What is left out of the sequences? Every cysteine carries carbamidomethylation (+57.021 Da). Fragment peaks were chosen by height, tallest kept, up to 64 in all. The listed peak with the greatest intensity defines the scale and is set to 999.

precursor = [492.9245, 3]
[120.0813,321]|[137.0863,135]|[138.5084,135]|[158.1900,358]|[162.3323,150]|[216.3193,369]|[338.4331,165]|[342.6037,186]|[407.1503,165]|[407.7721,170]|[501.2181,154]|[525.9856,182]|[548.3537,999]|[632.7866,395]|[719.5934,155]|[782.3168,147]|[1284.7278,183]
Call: LEEEVDDVFLIR [60%]; else something unlisted [40%]
Neutral mass: 1475.752 Da
Labelled peaks: 120.08 immonium F | 501.22 b4 | 548.35 y4

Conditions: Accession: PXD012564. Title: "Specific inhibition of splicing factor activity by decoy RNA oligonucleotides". Organism: Homo sapiens. Sample conditions: strain: HEK293; material: nuclear extract; extract: biotinylated RNA oligonucleotide pull-down. The proteins were cleaved with trypsin. Data were collected on Q Exactive. These are deconvoluted peaks, so an ion of higher charge, the precursor included, can appear at its 1+ m/z.